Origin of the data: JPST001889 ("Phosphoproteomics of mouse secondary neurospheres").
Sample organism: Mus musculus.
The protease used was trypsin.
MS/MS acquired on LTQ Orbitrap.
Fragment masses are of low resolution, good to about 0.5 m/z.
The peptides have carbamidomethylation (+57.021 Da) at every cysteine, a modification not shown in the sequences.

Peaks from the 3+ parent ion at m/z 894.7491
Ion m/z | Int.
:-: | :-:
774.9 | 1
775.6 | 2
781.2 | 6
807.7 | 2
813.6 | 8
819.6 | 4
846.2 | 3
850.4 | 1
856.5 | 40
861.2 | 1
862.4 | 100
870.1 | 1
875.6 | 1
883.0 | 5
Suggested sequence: EDQRFPRS(+79.97)PEEDQQAFRPLEK (0.60)
Observed mass: 2681.225 Da
Identified fragments:
y19+++ or b20-H3PO4+++	813.6
precursor-H3PO4+++	862.4